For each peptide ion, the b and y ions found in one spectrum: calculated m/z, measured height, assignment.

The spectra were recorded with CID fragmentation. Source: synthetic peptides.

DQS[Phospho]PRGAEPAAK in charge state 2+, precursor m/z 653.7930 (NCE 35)
m=218.1499;h=6 y2
m=244.0928;h=7 b2
m=289.1870;h=2 y3
m=386.2398;h=74 y4
m=411.0912;h=15 b3
m=448.7511;h=95 y9++
m=461.1767;h=1 b8++
m=509.7031;h=1 b9++
m=515.2824;h=9 y5
m=532.2502;h=35 y10++
m=545.2217;h=3 b10++
m=580.7402;h=3 b11++
m=586.3195;h=4 y6
m=596.2795;h=100 y11++
m=643.3409;h=10 y7
m=664.2451;h=4 b5
m=721.2665;h=2 b6
m=792.3036;h=8 b7
m=799.4421;h=1 y8
m=896.4948;h=49 y9
m=921.3462;h=45 b8
m=1063.4932;h=9 y10
m=1089.4360;h=5 b10
m=1160.4731;h=11 b11

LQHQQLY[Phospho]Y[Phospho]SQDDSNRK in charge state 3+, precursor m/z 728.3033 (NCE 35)
m=242.1499;h=8 b2
m=252.6481;h=2 y4++
m=254.1373;h=2 b4++
m=303.2139;h=3 y2
m=310.1616;h=9 y5++
m=367.6750;h=5 y6++
m=374.7086;h=5 b6++
m=379.2088;h=16 b3
m=417.2568;h=22 y3
m=431.7043;h=9 y7++
m=475.2203;h=17 y8++
m=496.2235;h=6 b7++
m=504.2889;h=33 y4
m=507.2674;h=11 b4
m=596.7352;h=28 y9++
m=617.7383;h=27 b8++
m=619.3158;h=52 y5
m=635.3260;h=42 b5
m=661.2543;h=27 b9++
m=734.3428;h=9 y6
m=748.4100;h=11 b6
m=774.7920;h=22 y11++
m=782.7971;h=17 b11++
m=838.8213;h=5 y12++
m=840.3105;h=12 b12++
m=862.4013;h=8 y7
m=883.8266;h=6 b13++
m=940.8480;h=3 b14++
m=949.4333;h=19 y8
m=971.3801;h=100 y14++
m=991.4397;h=20 b7
m=1018.8986;h=14 b15++
m=1192.4630;h=5 y9
m=1234.4694;h=11 b8
m=1435.4927;h=2 y10
m=1548.5768;h=3 y11
m=1564.5869;h=5 b11

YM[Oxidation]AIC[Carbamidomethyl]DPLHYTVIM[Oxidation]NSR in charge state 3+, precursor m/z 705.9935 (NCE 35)
m=311.1060;h=8 b2
m=318.6603;h=2 y5++
m=382.1431;h=6 b3
m=495.2272;h=4 b4
m=523.2293;h=2 y4
m=559.2439;h=6 b9++
m=568.7795;h=6 y9++
m=636.3134;h=6 y5
m=640.7756;h=2 b10++
m=673.8479;h=28 y11++
m=691.2994;h=2 b11++
m=731.3614;h=4 y12++
m=735.3818;h=2 y6
m=740.8336;h=2 b12++
m=770.2848;h=7 b6
m=811.3767;h=27 y13++
m=836.4294;h=4 y7
m=867.9188;h=21 y14++
m=903.4373;h=100 y15++
m=976.9550;h=3 y16++
m=999.4928;h=5 y8
m=1136.5518;h=1 y9

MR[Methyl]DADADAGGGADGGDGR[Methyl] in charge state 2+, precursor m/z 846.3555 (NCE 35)
m=246.1561;h=13 y2
m=302.1645;h=3 b2
m=361.1830;h=1 y3
m=388.1701;h=1 y9++
m=417.1915;h=11 b3
m=475.2259;h=66 y5
m=488.2286;h=2 b4
m=516.2142;h=4 b11++
m=590.2529;h=2 y6
m=603.2555;h=63 b5
m=609.2462;h=1 b13++
m=674.2927;h=4 b6
m=718.3115;h=4 y8
m=752.2919;h=1 b17++
m=775.3329;h=9 y9
m=780.8353;h=2 y17++
m=789.3196;h=100 b7
m=832.3544;h=4 y10
m=860.3567;h=3 b8
m=903.3915;h=92 y11
m=917.3782;h=3 b9
m=974.3996;h=5 b10
m=1018.4185;h=4 y12
m=1031.4211;h=3 b11
m=1089.4556;h=66 y13
m=1102.4583;h=2 b12
m=1204.4825;h=2 y14
m=1217.4851;h=99 b13
m=1274.5066;h=3 b14
m=1275.5197;h=10 y15
m=1331.5281;h=1 b15
m=1390.5465;h=6 y16
m=1446.5551;h=65 b16
m=1503.5764;h=6 b17

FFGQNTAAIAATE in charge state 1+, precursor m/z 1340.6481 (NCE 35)
m=480.2242;h=3 b4
m=575.3035;h=1 y6
m=594.2671;h=4 b5
m=646.3406;h=3 y7
m=695.3148;h=5 b6
m=747.3883;h=5 y8
m=766.3519;h=13 b7
m=837.3890;h=25 b8
m=861.4312;h=4 y9
m=950.4730;h=100 b9
m=989.4898;h=1 y10
m=1021.5101;h=70 b10
m=1046.5112;h=14 y11
m=1092.5472;h=91 b11
m=1193.5950;h=52 b12

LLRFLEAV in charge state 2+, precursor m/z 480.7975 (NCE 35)
m=189.1234;h=4 y2
m=227.1754;h=2 b2
m=265.6761;h=7 b4++
m=318.1660;h=2 y3
m=383.2765;h=3 b3
m=386.7394;h=3 b6++
m=422.2580;h=100 b7++
m=431.2500;h=2 y4
m=578.3184;h=1 y5
m=643.4290;h=6 b5
m=734.4196;h=3 y6
m=772.4716;h=11 b6
m=843.5087;h=58 b7

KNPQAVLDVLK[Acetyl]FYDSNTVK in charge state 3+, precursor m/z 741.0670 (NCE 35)
m=243.1452;h=8 b2
m=246.1812;h=8 y2
m=270.1505;h=3 b5++
m=274.6556;h=2 y5++
m=319.6847;h=3 b6++
m=332.1690;h=7 y6++
m=340.1979;h=6 b3
m=347.2289;h=11 y3
m=376.2267;h=8 b7++
m=413.7007;h=8 y7++
m=433.7402;h=11 b8++
m=461.2718;h=27 y4
m=468.2565;h=6 b4
m=483.2744;h=14 b9++
m=487.2349;h=10 y8++
m=539.2936;h=18 b5
m=548.3038;h=24 y5
m=572.2877;h=31 y9++
m=624.8691;h=95 b11++
m=628.8297;h=14 y10++
m=638.3621;h=25 b6
m=663.3308;h=49 y6
m=678.3639;h=26 y11++
m=698.4034;h=97 b12++
m=735.8774;h=12 y12++
m=751.4461;h=9 b7
m=779.9351;h=37 b13++
m=792.4194;h=9 y13++
m=826.3941;h=98 y7
m=837.4485;h=75 b14++
m=841.9536;h=9 y14++
m=866.4730;h=14 b8
m=877.4722;h=2 y15++
m=880.9645;h=55 b15++
m=937.9860;h=25 b16++
m=941.5015;h=6 y16++
m=965.5414;h=27 b9
m=973.4625;h=100 y8
m=988.5098;h=29 b17++
m=990.0278;h=24 y17++
m=1038.0441;h=94 b18++
m=1047.0493;h=19 y18++
m=1078.6255;h=15 b10
m=1143.5681;h=28 y9
m=1248.7311;h=6 b11
m=1256.6521;h=10 y10
m=1355.7206;h=2 y11

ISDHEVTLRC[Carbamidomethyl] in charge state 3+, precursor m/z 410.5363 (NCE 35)
m=179.0485;h=3 y1
m=201.1234;h=2 b2
m=275.1443;h=4 y4++
m=291.6295;h=2 b5++
m=324.6785;h=1 y5++
m=335.1496;h=4 y2
m=341.1638;h=6 b6++
m=389.1998;h=4 y6++
m=391.6876;h=8 b7++
m=448.2337;h=7 y3
m=453.2092;h=1 b4
m=457.7293;h=2 y7++
m=515.2427;h=14 y8++
m=526.2802;h=4 b9++
m=549.2814;h=21 y4
m=558.7587;h=100 y9++
m=582.2518;h=1 b5
m=648.3497;h=2 y5

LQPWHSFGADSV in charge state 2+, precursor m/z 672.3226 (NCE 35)
m=205.1183;h=1 y2
m=242.1499;h=19 b2
m=320.1452;h=2 y3
m=375.1901;h=1 b6++
m=448.2038;h=1 y5
m=512.7536;h=1 b9++
m=525.2820;h=2 b4
m=551.7513;h=46 y10++
m=570.2671;h=8 b10++
m=595.2722;h=3 y6
m=613.7831;h=36 b11++
m=615.7805;h=10 y11++
m=682.3043;h=2 y7
m=749.3729;h=1 b6
m=819.3632;h=4 y8
m=896.4413;h=4 b7
m=953.4628;h=1 b8
m=1024.4999;h=9 b9
m=1102.4952;h=100 y10
m=1139.5269;h=4 b10

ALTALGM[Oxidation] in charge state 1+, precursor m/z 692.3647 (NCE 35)
m=223.0747;h=8 y2
m=286.1761;h=6 b3
m=336.1588;h=28 y3
m=357.2133;h=28 b4
m=407.1959;h=26 y4
m=470.2973;h=100 b5
m=508.2436;h=38 y5
m=527.3188;h=61 b6
m=621.3276;h=4 y6

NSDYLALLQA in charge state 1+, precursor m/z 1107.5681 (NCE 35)
m=515.3188;h=3 y5
m=593.2566;h=3 b5
m=628.4028;h=2 y6
m=664.2937;h=12 b6
m=777.3777;h=38 b7
m=791.4662;h=2 y7
m=890.4618;h=100 b8
m=1018.5204;h=45 b9